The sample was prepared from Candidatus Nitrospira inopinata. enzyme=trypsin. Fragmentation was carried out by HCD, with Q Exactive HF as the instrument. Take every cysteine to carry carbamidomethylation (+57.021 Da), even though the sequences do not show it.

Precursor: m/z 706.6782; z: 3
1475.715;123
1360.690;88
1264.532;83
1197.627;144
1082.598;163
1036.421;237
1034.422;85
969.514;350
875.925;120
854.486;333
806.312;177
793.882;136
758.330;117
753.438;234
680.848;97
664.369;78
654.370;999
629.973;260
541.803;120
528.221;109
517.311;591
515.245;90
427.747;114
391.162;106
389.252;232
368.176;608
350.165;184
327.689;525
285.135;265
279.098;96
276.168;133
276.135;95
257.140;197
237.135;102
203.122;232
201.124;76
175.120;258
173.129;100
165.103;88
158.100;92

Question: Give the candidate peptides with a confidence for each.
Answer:
- MVHFQDYDLDTVHQITR (confidence 0.99)

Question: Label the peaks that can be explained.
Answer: {"internal TV-CO": 173.129, "y1": 175.120, "internal TV": 201.124, "a2": 203.122, "internal VH": 237.135, "internal HF-CO": 257.140, "internal FQ": 276.135, "y2": 276.168, "internal DY": 279.098, "internal HF": 285.135, "y5++": 327.689, "b3-H2O": 350.165, "b3": 368.176, "y3": 389.252, "internal FQD": 391.162, "y7++": 427.747, "b4": 515.245, "y4": 517.311, "internal HFQD": 528.221, "y9++": 541.803, "y15+++": 629.973, "y5": 654.370, "y11++": 680.848, "y6": 753.438, "b6": 758.330, "y13-NH3++": 793.882, "y7": 854.486, "y14++": 875.925, "y8": 969.514, "b8": 1036.421, "y9": 1082.598, "y10": 1197.627, "b10": 1264.532, "y11": 1360.690, "y12": 1475.715}